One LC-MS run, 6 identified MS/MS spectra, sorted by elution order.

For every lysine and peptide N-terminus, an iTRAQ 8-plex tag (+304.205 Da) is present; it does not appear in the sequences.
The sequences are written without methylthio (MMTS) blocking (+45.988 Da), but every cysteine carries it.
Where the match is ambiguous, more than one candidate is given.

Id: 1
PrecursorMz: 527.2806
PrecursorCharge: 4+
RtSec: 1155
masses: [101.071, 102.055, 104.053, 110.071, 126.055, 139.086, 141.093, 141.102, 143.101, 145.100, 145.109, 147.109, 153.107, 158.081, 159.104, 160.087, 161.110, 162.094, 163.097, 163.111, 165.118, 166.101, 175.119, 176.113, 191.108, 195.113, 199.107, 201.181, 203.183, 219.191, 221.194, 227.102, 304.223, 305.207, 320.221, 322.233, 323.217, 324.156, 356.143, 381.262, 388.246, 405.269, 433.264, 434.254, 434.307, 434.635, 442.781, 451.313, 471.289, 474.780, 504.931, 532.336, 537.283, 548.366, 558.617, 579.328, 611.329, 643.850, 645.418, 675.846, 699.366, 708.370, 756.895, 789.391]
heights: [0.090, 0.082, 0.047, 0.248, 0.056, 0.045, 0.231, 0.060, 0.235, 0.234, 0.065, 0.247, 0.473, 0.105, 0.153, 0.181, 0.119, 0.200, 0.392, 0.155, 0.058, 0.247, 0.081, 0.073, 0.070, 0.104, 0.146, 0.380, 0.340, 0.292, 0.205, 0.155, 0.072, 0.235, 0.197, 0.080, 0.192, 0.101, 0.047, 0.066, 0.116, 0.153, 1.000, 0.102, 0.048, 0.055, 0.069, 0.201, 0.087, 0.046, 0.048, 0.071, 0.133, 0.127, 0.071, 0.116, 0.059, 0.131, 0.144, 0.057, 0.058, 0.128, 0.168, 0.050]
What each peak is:
| m/z | ion |
|---|---|
| 451.313 | y1 |
| 548.366 | y2 |
| 645.418 | y3 |
| 323.217 | y3²⁺ |
| 474.780 | y5²⁺ |
| 611.329 | y8²⁺ |
| 675.846 | y9²⁺ |
| 558.617 | y12³⁺ |
| 433.264 | b1 |
| 442.781 | y5-CH4SO²⁺ |
| 579.328 | y8-CH4SO²⁺ |
| 643.850 | y9-CH4SO²⁺ |
| 405.269 | a1 |
| 356.143 | int PEE |
| 101.071 | Imm-Q |
| 102.055 | Imm-E |
| 104.053 | Imm-M |
Hits:
#1 QPPEEGSEM[+15.9949]RPPK - 99%
Mods: oxidation on M9
Calculated mass: 2105.1037 Da
Mass error: -4.9 ppm
Stretches of unproven order: P2-E4, G6-E8, M9-R10

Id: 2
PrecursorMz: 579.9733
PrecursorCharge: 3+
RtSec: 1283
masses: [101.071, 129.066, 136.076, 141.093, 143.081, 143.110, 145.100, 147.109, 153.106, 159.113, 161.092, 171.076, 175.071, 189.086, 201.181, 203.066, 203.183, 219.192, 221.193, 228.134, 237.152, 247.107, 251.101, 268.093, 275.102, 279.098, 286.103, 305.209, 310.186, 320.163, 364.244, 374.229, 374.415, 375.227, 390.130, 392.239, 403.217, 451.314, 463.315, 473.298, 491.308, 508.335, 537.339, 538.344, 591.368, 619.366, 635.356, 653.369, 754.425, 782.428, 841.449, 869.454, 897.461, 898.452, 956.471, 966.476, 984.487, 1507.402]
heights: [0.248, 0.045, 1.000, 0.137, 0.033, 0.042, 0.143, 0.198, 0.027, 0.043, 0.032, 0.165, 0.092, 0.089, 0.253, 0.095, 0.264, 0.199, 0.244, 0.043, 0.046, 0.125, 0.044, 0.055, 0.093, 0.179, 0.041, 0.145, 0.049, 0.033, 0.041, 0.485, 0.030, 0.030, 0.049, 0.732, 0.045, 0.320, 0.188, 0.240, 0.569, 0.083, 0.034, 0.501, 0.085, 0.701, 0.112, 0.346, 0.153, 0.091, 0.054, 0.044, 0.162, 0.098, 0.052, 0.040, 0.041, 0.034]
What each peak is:
| m/z | ion |
|---|---|
| 451.314 | y1 |
| 538.344 | y2 |
| 653.369 | y3 |
| 754.425 | y4 |
| 841.449 | y5 |
| 956.471 | y6 |
| 392.239 | b1 |
| 491.308 | b2 |
| 619.366 | b3 |
| 782.428 | b4 |
| 897.461 | b5 |
| 984.487 | b6 |
| 635.356 | y3-H2O |
| 473.298 | b2-H2O |
| 966.476 | b6-H2O |
| 364.244 | a1 |
| 463.315 | a2 |
| 591.368 | a3 |
| 869.454 | precursor²⁺ |
| 161.092 | int ST-CO |
| 171.076 | int ST-H2O |
| 175.071 | int DS-CO |
| 189.086 | int ST |
| 203.066 | int DS |
| 228.134 | int VQ |
| 101.071 | Imm-Q |
| 136.076 | Imm-Y |
| 305.209 | tag ion |
Hits:
#1 SVQYDSTDSK - 99%
Mods: only the fixed ones
Calculated mass: 1736.9042 Da
Mass error: -3.5 ppm
Stretches of unproven order: none

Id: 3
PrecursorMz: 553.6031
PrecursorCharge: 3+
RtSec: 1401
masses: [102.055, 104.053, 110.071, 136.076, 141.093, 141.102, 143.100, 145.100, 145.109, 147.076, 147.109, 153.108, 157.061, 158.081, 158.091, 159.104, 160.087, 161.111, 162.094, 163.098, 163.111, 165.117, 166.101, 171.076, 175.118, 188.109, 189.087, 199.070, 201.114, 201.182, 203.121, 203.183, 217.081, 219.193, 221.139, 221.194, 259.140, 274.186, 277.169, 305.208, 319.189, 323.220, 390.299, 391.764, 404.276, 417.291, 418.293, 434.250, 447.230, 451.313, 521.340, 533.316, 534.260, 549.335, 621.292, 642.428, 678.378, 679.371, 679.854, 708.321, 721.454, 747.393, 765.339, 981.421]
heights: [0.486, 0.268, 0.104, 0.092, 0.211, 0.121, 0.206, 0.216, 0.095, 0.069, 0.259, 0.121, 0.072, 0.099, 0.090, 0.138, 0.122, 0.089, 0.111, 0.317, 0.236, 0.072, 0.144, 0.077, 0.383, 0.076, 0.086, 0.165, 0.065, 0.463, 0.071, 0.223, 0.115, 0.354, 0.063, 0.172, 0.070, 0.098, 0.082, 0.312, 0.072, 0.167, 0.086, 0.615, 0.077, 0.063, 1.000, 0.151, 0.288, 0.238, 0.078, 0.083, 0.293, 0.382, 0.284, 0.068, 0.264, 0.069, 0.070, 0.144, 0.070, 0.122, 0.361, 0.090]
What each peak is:
| m/z | ion |
|---|---|
| 175.118 | y1 |
| 447.230 | y4 |
| 534.260 | y5 |
| 621.292 | y6 |
| 708.321 | y7 |
| 765.339 | y8 |
| 981.421 | y10 |
| 418.293 | b1 |
| 549.335 | b2 |
| 678.378 | b3 |
| 158.091 | y1-NH3 |
| 259.140 | y2-NH3 |
| 747.393 | b4-H2O |
| 390.299 | a1 |
| 521.340 | a2 |
| 102.055 | Imm-E |
| 104.053 | Imm-M |
| 305.208 | tag ion |
Hits:
#1 LMESEGSSSGNTR - 99%
Mods: only the fixed ones
Calculated mass: 1657.7884 Da
Mass error: -0.6 ppm
Stretches of unproven order: S4-E5, G10-T12

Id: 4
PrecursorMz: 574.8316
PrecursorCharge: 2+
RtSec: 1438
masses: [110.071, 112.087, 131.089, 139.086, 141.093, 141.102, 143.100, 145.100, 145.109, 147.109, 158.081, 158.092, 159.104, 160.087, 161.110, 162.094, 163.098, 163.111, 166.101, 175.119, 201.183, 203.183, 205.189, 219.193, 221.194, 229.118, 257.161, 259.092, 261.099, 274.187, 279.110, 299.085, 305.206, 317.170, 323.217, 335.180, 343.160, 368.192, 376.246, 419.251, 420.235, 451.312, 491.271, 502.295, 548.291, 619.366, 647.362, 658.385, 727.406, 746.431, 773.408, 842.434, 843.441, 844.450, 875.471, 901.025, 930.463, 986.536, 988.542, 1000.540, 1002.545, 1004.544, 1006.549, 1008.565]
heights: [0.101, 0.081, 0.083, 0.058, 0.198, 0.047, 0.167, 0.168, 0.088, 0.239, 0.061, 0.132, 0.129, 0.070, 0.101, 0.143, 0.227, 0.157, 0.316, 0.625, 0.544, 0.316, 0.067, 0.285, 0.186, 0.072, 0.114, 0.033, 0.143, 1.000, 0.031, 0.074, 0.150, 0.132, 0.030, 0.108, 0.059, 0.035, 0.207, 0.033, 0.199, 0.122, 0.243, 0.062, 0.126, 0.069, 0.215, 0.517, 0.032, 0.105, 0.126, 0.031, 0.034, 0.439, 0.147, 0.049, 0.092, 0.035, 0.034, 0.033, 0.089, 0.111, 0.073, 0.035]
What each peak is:
| m/z | ion |
|---|---|
| 175.119 | y1 |
| 274.187 | y2 |
| 502.295 | y4 |
| 658.385 | y6 |
| 773.408 | y7 |
| 376.246 | b1 |
| 491.271 | b2 |
| 548.291 | b3 |
| 647.362 | b4 |
| 746.431 | b5 |
| 875.471 | b6 |
| 158.092 | y1-NH3 |
| 257.161 | y2-NH3 |
| 619.366 | a4 |
| 112.087 | Imm-R-NH3 |
Hits:
#1 ADGVVEVR - 99%
Mods: only the fixed ones
Calculated mass: 1147.6504 Da
Mass error: -1.5 ppm
Stretches of unproven order: none

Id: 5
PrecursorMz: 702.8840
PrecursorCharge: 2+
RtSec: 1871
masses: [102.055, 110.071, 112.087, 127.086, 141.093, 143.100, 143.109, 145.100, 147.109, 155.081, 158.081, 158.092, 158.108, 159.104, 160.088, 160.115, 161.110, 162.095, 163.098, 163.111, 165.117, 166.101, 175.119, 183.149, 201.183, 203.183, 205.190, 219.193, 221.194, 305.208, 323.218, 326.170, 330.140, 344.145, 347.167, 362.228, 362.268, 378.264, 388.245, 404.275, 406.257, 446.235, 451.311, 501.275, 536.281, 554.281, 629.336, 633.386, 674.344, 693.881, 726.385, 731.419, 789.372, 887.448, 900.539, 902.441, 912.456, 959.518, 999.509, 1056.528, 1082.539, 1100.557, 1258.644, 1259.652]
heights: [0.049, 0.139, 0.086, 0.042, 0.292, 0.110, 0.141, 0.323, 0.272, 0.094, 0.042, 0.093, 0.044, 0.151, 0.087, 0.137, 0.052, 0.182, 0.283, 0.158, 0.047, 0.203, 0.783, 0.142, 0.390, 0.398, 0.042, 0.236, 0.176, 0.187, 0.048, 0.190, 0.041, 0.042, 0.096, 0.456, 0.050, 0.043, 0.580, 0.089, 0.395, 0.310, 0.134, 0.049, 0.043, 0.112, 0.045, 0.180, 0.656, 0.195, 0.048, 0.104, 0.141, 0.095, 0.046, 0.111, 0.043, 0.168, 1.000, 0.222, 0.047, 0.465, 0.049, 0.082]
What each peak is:
| m/z | ion |
|---|---|
| 175.119 | y1 |
| 347.167 | y3 |
| 446.235 | y4 |
| 674.344 | y6 |
| 789.372 | y7 |
| 999.509 | y9 |
| 406.257 | b1 |
| 731.419 | b4 |
| 158.092 | y1-NH3 |
| 330.140 | y3-NH3 |
| 378.264 | a1 |
| 693.881 | precursor-H2O²⁺ |
| 326.170 | int PID |
| 344.145 | int DVE |
| 554.281 | int PIDVE |
| 102.055 | Imm-E |
| 112.087 | Imm-R-NH3 |
Hits:
#1 TPIDVEVGDR - 99%
Mods: only the fixed ones
Calculated mass: 1403.7563 Da
Mass error: -2.0 ppm
Stretches of unproven order: P2-I3, V5-E6, G8-D9

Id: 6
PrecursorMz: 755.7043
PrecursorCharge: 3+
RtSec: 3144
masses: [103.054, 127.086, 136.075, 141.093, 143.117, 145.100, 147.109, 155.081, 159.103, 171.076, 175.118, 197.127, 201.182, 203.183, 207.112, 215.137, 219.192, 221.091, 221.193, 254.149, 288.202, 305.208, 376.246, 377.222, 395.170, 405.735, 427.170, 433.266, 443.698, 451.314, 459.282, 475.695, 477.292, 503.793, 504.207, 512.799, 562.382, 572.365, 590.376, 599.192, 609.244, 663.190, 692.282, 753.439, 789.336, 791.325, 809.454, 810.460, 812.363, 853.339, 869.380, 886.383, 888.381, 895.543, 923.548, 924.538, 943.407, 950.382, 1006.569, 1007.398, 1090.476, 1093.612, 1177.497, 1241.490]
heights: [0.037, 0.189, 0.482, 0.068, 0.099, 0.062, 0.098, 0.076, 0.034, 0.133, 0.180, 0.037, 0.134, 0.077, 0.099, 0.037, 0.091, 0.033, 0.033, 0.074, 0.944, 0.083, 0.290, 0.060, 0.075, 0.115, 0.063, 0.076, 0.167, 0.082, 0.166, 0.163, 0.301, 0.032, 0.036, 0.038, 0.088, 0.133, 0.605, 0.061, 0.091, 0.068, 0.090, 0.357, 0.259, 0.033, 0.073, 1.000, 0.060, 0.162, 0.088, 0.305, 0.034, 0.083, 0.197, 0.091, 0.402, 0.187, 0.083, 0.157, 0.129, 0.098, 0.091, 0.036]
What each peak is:
| m/z | ion |
|---|---|
| 175.118 | y1 |
| 288.202 | y2 |
| 609.244 | y5 |
| 853.339 | y7 |
| 427.170 | y7²⁺ |
| 950.382 | y8 |
| 475.695 | y8²⁺ |
| 1007.398 | y9 |
| 504.207 | y9²⁺ |
| 1241.490 | y11 |
| 376.246 | b1 |
| 477.292 | b2 |
| 590.376 | b3 |
| 753.439 | b4 |
| 810.460 | b5 |
| 923.548 | b6 |
| 692.282 | y6-CH4SO |
| 789.336 | y7-CH4SO |
| 395.170 | y7-CH4SO²⁺ |
| 443.698 | y8-CH4SO²⁺ |
| 943.407 | y9-CH4SO |
| 1090.476 | y10-CH4SO |
| 1177.497 | y11-CH4SO |
| 886.383 | y16-NH3²⁺ |
| 459.282 | b2-H2O |
| 572.365 | b3-H2O |
| 1006.569 | b7-H2O |
| 1093.612 | b8-H2O |
| 562.382 | a3 |
| 895.543 | a6 |
| 127.086 | int GP-CO |
| 155.081 | int GP |
| 197.127 | int TL-H2O |
| 215.137 | int TL |
| 221.091 | int YG |
| 663.190 | int PPM[+15.9949]CGD |
| 136.075 | Imm-Y |
| 305.208 | tag ion |
Hits:
#1 ATLYGITSFGPPM[+15.9949]CGDLR - 99%
Mods: oxidation on M13
Calculated mass: 2264.0946 Da
Mass error: -1.6 ppm
Stretches of unproven order: S8-F9, P12-M13, C14-D16

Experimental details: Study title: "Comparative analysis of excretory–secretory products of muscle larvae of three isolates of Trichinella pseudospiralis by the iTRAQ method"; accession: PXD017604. The analysed material came from Trichinella pseudospiralis. Recorded for this sample: material: excretory-secretory products of muscle larvae; time: muscle larva stage; isolates mixed: USA, Australia, Russia (2 channels each). Proteolysis: trypsin. Which instrument? Q Exactive.